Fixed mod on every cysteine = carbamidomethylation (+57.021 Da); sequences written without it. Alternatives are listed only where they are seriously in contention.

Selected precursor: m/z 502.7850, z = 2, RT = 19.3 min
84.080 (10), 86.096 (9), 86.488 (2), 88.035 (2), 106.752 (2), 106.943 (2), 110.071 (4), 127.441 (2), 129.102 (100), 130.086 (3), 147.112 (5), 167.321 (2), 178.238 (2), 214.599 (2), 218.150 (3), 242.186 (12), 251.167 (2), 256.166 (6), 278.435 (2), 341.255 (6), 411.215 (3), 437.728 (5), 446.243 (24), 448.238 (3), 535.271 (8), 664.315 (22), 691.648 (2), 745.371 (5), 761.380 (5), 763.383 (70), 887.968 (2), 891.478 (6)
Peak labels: {"y1 +K": 147.112, "y4 +EAT": 448.238, "y5 +S": 535.271, "y7 +DL": 763.383, "b2 +KL": 242.186, "y1-H2O": 129.102, "y1-NH3": 130.086, "y7-H2O": 745.371, "imm(K-NH3)": 84.080, "imm(L/I)": 86.096}
Match: KLDLSEATK, probability 0.70; alternatively LKDLSEATK, probability 0.25
The peaks leave doubt about the order of one residue pair.
Precursor neutral mass: 1003.555 Da

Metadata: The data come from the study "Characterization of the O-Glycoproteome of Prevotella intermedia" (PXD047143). The sample was obtained from Prevotella intermedia ATCC 25611 = DSM 20706. Digested with trypsin. Instrument for these spectra: Orbitrap Fusion Lumos.